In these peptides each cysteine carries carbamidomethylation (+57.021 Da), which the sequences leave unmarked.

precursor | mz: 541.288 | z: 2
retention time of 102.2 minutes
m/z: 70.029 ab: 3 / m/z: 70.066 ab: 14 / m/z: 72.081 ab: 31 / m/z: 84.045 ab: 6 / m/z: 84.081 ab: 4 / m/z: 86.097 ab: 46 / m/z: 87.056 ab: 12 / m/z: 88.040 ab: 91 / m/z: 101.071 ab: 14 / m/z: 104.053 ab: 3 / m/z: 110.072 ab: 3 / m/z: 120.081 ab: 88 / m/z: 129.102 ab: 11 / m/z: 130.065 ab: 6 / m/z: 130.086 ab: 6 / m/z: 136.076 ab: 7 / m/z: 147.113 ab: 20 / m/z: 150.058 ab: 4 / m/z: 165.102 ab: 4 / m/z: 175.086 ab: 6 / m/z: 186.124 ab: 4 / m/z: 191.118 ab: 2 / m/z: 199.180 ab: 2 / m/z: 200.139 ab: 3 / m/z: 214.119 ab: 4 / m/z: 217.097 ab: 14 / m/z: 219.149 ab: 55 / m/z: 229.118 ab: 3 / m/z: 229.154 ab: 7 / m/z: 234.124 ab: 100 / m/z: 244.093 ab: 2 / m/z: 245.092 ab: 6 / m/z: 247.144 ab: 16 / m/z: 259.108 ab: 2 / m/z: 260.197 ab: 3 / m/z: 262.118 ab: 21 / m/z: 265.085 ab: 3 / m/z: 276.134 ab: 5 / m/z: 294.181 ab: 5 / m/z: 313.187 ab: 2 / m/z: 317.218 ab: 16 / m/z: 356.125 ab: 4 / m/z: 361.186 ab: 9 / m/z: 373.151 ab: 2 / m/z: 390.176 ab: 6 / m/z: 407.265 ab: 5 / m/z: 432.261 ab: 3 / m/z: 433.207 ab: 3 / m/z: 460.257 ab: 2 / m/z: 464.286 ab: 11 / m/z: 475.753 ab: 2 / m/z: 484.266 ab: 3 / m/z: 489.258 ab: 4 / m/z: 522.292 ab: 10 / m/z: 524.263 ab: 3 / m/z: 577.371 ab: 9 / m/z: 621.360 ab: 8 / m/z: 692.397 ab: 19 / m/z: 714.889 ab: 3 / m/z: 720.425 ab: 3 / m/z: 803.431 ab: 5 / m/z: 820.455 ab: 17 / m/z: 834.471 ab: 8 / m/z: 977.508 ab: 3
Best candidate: NFQDLFGIK
ID confidence: 99%
Calculated mass: 1080.5604 Da
Explained intensity: 67%
Protein's organism: Cryptococcus neoformans
Precursor neutral mass: 1080.561 Da
Peak labels:
ion	m/z
a2	234.124
imm D	88.040
imm F	120.081
imm L/I	86.097
b2	262.118
y1	147.113
y6	692.397
y7	820.455
y3	317.218
imm Q	101.071
a1	87.056
y1-H2O	129.102
y4	464.286
y5	577.371
y1-NH3	130.086
imm Q-NH3	84.045
b2-NH3	245.092
b3	390.176
y7-NH3	803.431
internal FQ	276.134
imm K-NH3	84.081
y2	260.197
internal DL	229.118
y8++	484.266
internal DLFG	433.207
internal QD	244.093
b3-NH3	373.151
y8-NH3++	475.753

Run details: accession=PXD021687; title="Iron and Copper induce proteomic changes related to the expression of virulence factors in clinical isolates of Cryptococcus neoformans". Taxon: Cryptococcus neoformans VNI. Digestion of the proteins employed trypsin. Data acquired on Q Exactive HF.